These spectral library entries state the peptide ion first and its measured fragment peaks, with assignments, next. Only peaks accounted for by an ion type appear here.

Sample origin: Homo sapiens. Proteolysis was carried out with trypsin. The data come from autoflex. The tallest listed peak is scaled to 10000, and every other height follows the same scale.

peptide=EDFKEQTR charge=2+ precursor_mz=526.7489
533.2654 10000 [y4]
517.7469 9225 [parent-H2O²⁺]
661.3615 6434 [y5]
808.4291 3439 [y6]
404.7177 3243 [y6²⁺]
404.2232 2360 [y3]
462.2304 1218 [y7²⁺]
276.1680 986 [y2]
515.2563 853 [y4-H2O]
245.0755 823 [b2]
631.2708 708 [b5-H2O]
644.3336 680 [y5-NH3]
227.0661 655 [b2-H2O]
516.2411 544 [y4-NH3]
331.1841 537 [y5²⁺]
649.2811 504 [b5]
923.4509 390 [y7]
387.1913 316 [y3-NH3]
386.2138 277 [y3-H2O]
392.1383 271 [b3]
791.4008 249 [y6-NH3]
374.1380 208 [b3-H2O]
395.7133 200 [y6-H2O²⁺]
502.2280 185 [b4-H2O]
777.3336 181 [b6]
759.3250 175 [b6-H2O]
Confidence: very strong

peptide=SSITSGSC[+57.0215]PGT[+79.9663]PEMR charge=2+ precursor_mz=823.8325
867.3409 10000 [y7]
532.2529 6516 [y4]
1258.4601 2642 [y11]
769.3642 2232 [y7-H3PO4]
774.8431 2127 [parent-H3PO4²⁺]
1171.4238 2106 [y10]
389.2021 1812 [b4]
1114.4094 1561 [y9]
762.3063 1268 [b8-H2O]
1027.3726 1202 [y8]
1017.4207 1180 [b11-H3PO4]
780.3068 1146 [b8]
270.1451 1020 [b3-H2O]
680.2589 960 [y12²⁺]
1073.4484 923 [y10-H3PO4]
602.2760 886 [b7-H2O]
371.1895 799 [b4-H2O]
770.2921 799 [y6]
458.2264 797 [b5-H2O]
615.2828 785 [y5-H3PO4]
1359.5067 720 [y12]
713.2731 591 [y5]
Confidence: very strong